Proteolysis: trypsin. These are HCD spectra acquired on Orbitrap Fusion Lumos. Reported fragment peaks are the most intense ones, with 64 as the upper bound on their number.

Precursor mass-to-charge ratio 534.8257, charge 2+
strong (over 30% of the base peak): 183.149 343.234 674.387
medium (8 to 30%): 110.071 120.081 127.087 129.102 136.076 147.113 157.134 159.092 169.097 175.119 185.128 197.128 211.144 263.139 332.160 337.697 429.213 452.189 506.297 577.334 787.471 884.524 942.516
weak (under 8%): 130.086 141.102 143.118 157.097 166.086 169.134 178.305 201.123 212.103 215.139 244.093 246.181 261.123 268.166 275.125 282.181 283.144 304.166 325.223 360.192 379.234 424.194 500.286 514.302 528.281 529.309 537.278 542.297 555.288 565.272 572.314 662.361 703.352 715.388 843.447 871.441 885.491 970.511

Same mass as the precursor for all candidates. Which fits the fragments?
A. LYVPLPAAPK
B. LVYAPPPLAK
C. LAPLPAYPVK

C fits best.

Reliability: confident
Fragment assignments: 129.102 (y1-18), 130.086 (y1-17), 136.076 (immonium Y), 141.102 (AP-28 internal), 147.113 (y1), 157.134 (a2), 169.097 (AP internal), 169.134 (PV-28 internal), 183.149 (PL-28 internal), 185.128 (b2), 197.128 (PV internal), 211.144 (PL internal), 246.181 (y2), 261.123 (YP internal), 282.181 (b3), 325.223 (y3-18), 332.160 (PAY internal), 337.697 (y6(2+)), 343.234 (y3), 360.192 (YPV internal), 379.234 (APLP internal), 429.213 (PAYP internal), 506.297 (y4), 528.281 (PAYPV internal), 542.297 (PLPAY internal), 577.334 (y5), 674.387 (y6), 787.471 (y7), 884.524 (y8)